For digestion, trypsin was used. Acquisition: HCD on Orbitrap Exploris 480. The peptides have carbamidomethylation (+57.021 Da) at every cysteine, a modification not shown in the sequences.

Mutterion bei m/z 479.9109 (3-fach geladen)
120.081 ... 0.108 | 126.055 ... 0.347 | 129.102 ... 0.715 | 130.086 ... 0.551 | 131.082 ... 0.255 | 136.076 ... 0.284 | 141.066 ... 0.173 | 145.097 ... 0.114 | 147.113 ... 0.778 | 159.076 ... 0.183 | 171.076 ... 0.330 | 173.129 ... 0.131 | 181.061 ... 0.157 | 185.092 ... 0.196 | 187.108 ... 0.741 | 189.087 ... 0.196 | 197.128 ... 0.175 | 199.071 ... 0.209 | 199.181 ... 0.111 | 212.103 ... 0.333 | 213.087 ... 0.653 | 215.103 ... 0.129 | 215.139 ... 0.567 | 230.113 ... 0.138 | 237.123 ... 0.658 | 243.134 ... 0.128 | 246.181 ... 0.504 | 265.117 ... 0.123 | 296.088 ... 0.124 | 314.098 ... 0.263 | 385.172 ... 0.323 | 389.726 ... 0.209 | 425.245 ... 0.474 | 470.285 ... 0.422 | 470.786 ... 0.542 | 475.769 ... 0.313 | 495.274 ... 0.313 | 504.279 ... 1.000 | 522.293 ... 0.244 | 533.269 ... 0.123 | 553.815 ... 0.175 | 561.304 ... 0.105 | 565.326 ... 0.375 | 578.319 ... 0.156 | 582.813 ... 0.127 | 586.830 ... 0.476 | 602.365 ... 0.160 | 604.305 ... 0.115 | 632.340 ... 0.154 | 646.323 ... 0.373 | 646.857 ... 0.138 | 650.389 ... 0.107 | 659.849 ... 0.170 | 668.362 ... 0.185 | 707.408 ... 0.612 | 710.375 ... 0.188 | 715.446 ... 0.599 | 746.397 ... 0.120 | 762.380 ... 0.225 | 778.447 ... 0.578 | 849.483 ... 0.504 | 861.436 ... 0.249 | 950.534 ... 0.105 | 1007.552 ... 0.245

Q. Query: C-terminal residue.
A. Lysine, symbol K.

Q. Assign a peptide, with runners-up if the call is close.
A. ESDVGTAAGKFEVK
Confidence in the match: secure, 99%
Other contenders: none

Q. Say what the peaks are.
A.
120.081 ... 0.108 [F immonium] | 126.055 ... 0.347 [?] | 129.102 ... 0.715 [y1-H2O] | 130.086 ... 0.551 [y1-NH3] | 131.082 ... 0.255 [int(GT-CO)] | 136.076 ... 0.284 [?] | 141.066 ... 0.173 [int(GT-H2O)] | 145.097 ... 0.114 [?] | 147.113 ... 0.778 [y1] | 159.076 ... 0.183 [int(GT)] | 171.076 ... 0.330 [?] | 173.129 ... 0.131 [?] | 181.061 ... 0.157 [?] | 185.092 ... 0.196 [?] | 187.108 ... 0.741 [int(DV-CO)] | 189.087 ... 0.196 [a2] | 197.128 ... 0.175 [?] | 199.071 ... 0.209 [b2-H2O] | 199.181 ... 0.111 [?] | 212.103 ... 0.333 [int(GTA-H2O)] | 213.087 ... 0.653 [?] | 215.103 ... 0.129 [int(DV)] | 215.139 ... 0.567 [?] | 230.113 ... 0.138 [int(GTA)] | 237.123 ... 0.658 [?] | 243.134 ... 0.128 [?] | 246.181 ... 0.504 [y2] | 265.117 ... 0.123 [?] | 296.088 ... 0.124 [?] | 314.098 ... 0.263 [b3-H2O] | 385.172 ... 0.323 [?] | 389.726 ... 0.209 [y7++] | 425.245 ... 0.474 [y8++] | 470.285 ... 0.422 [?] | 470.786 ... 0.542 [?] | 475.769 ... 0.313 [y9++] | 495.274 ... 0.313 [y10-H2O++] | 504.279 ... 1.000 [y10++] | 522.293 ... 0.244 [y4] | 533.269 ... 0.123 [?] | 553.815 ... 0.175 [y11++] | 561.304 ... 0.105 [?] | 565.326 ... 0.375 [?] | 578.319 ... 0.156 [?] | 582.813 ... 0.127 [?] | 586.830 ... 0.476 [?] | 602.365 ... 0.160 [?] | 604.305 ... 0.115 [?] | 632.340 ... 0.154 [?] | 646.323 ... 0.373 [?] | 646.857 ... 0.138 [?] | 650.389 ... 0.107 [y5] | 659.849 ... 0.170 [?] | 668.362 ... 0.185 [?] | 707.408 ... 0.612 [y6] | 710.375 ... 0.188 [?] | 715.446 ... 0.599 [?] | 746.397 ... 0.120 [?] | 762.380 ... 0.225 [?] | 778.447 ... 0.578 [y7] | 849.483 ... 0.504 [y8] | 861.436 ... 0.249 [?] | 950.534 ... 0.105 [y9] | 1007.552 ... 0.245 [y10]

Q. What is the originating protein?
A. T-complex protein 1 subunit gamma (LOC113503333, A0A7E5WJN2), residues 342 to 355.

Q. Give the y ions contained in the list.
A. y1, y2, y4, y5, y6, y7, y8, y9, y10 and y11.